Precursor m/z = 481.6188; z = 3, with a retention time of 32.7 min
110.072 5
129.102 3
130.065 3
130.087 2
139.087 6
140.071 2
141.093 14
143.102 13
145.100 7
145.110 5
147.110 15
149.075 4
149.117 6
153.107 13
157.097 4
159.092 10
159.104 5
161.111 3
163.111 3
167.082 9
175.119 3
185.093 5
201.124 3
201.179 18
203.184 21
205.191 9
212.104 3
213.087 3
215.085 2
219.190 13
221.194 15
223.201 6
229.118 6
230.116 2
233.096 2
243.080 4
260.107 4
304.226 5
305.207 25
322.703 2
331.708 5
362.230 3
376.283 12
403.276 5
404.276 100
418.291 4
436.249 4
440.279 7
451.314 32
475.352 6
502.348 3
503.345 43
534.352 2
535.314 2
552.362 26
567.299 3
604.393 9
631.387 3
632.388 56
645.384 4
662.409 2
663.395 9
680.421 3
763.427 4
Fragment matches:
internal VE	229.118
y(3)-18^2	331.708
a(1)	376.283
b(1)	404.276
y(1)	451.314
a(2)	475.352
b(2)	503.345
y(2)-18	534.352
y(2)	552.362
a(3)	604.393
b(3)	632.388
y(3)-18	662.409
y(3)-17	663.395
y(3)	680.421
b(4)	763.427
Peptide candidates:
* (itraq8)-VVEMQTK(itraq8) [99%]
Modifications: an iTRAQ 8-plex tag on the N-terminus and an iTRAQ 8-plex tag on K7
Cleavages seen: 6 of 6
Termini: one end was not made by the enzyme
Residues the ladder does not order: none

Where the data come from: The specimen is from Sus scrofa domesticus. Sample conditions: run type: fraction series; strain: Duroc x Landrace x Large White crossbred; material: longissimus dorsi skeletal muscle; multiplexed diets: control (1.31% lysine), lysine deficiency (0.83% lysine), lysine rescue, pooled reference; fraction: 12. The enzyme used for digestion was trypsin. Spectra were acquired by HCD fragmentation; the instrument was Orbitrap Fusion.